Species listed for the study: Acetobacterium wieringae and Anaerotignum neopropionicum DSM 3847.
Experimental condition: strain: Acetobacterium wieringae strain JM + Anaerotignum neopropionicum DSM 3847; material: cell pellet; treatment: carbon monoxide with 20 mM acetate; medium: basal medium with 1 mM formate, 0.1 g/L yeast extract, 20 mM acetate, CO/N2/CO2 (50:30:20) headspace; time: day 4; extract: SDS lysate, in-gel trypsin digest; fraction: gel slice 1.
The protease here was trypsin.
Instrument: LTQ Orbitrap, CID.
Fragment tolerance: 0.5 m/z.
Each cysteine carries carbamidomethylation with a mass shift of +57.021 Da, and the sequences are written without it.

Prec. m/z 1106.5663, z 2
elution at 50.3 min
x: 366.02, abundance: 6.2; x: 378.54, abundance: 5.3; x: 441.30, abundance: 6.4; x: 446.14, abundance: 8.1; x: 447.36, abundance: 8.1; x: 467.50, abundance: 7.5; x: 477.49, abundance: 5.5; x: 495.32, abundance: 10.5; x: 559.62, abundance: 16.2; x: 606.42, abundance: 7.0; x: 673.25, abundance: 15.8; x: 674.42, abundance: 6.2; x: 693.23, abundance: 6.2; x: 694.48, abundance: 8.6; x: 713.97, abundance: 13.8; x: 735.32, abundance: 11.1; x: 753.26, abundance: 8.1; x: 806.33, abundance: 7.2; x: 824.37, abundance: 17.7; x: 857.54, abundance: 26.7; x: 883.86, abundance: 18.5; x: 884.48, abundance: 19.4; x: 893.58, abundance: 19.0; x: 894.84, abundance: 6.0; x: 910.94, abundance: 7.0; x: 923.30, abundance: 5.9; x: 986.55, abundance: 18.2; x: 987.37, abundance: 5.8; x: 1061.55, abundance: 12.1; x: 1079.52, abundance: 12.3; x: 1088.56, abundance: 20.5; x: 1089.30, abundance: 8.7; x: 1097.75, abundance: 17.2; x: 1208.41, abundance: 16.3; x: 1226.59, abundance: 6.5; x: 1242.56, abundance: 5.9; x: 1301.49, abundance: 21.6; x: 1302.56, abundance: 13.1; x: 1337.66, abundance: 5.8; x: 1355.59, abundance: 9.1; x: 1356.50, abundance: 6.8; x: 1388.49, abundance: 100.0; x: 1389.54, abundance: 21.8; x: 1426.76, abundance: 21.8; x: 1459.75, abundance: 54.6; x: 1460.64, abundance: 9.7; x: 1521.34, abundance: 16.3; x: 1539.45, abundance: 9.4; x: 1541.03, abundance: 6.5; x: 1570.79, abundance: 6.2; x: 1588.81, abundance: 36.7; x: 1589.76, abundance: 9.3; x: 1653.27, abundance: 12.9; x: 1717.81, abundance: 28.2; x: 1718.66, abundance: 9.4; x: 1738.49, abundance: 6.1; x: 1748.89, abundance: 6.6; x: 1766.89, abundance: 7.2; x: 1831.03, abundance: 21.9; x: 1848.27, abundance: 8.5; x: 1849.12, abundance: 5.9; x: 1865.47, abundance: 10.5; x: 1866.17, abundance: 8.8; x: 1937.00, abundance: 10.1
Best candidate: KN[-17.0265]GVLEEASWEEALNLVAEK
How sure: 0.60
Could also be: none
Observed mass: 2211.118 Da
Assigned peaks: 446.14 is y(4), 559.62 is y(5), 673.25 is y(6), 857.54 is y(8), 986.55 is y(9), 1301.49 is y(11), 1388.49 is y(12), 1459.75 is y(13), 1588.81 is y(14), 1717.81 is y(15), 1831.03 is y(16), 495.32 is b(5), 753.26 is b(7), 824.37 is b(8), 1226.59 is b(11), 1355.59 is b(12), 1426.76 is b(13), 713.97 is b(13)^2, 1766.89 is b(16), 1866.17 is b(17), 1937.00 is b(18), 1570.79 is y(14)-H2O, 477.49 is b(5)-H2O, 606.42 is b(6)-H2O, 735.32 is b(7)-H2O, 806.33 is b(8)-H2O, 893.58 is b(9)-H2O, 1079.52 is b(10)-H2O, 1337.66 is b(12)-H2O, 1748.89 is b(16)-H2O, 467.50 is a(5), 1097.75 is parent-H2O^2, 674.42 is y(6) M+1, 987.37 is y(9) M+1, 1302.56 is y(11) M+1, 1356.50 is b(12) M+1, 1389.54 is y(12) M+1, 1460.64 is y(13) M+1, 1589.76 is y(14) M+1, 1718.66 is y(15) M+1